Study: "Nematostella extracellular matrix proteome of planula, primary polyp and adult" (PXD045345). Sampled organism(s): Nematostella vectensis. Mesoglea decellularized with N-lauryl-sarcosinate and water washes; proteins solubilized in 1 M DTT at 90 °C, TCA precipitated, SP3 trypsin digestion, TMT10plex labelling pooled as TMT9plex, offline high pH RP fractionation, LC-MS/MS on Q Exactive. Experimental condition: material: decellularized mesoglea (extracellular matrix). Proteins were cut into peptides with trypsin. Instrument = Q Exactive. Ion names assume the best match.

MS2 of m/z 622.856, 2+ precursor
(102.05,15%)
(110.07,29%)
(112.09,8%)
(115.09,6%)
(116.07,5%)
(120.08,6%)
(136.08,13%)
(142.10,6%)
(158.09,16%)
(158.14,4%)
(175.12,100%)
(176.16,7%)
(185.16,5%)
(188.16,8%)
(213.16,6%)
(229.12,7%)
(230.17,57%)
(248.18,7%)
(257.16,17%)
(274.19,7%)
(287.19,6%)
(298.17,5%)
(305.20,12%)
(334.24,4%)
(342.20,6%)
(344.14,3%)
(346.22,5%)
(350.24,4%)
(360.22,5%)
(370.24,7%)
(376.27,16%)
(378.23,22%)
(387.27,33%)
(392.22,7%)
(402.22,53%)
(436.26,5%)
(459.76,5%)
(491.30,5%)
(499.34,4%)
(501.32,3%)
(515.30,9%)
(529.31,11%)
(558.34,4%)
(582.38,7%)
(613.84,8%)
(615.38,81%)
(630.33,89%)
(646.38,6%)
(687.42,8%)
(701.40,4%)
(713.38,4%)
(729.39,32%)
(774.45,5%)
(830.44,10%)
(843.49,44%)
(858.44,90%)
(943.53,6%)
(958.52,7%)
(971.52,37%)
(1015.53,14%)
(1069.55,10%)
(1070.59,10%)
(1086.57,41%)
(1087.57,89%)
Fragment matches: 175.12 -> y1+; 274.19 -> y2+; 387.27 -> y3+; 615.38 -> y5+; 843.49 -> y7+; 958.52 -> y8+; 287.19 -> b1+; 402.22 -> b2+; 515.30 -> b3+; 630.33 -> b4+; 729.39 -> b5+; 858.44 -> b6+; 971.52 -> b7+; 1070.59 -> b8+; 158.09 -> y1-NH3+; 257.16 -> y2-NH3+; 370.24 -> y3-NH3+; 713.38 -> y6-NH3+; 701.40 -> a5+; 830.44 -> a6+; 943.53 -> a7+; 613.84 -> precursor-H2O++; 185.16 -> int(LV-CO); 213.16 -> int(LV); 229.12 -> int(DL); 342.20 -> int(VEL); 344.14 -> int(DLD); 102.05 -> immonium E; 112.09 -> immonium R-NH3; 230.17 -> cleaved tag
Top hit: (+229.16)-GDLDVELVR
Certainty: 99%
Modified residues: a TMT 6/10/11-plex tag on the N-terminus | Calculated monoisotopic mass: 1243.6975 Da | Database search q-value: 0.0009 | Organism: Nematostella vectensis | Residues whose order the peaks leave open: none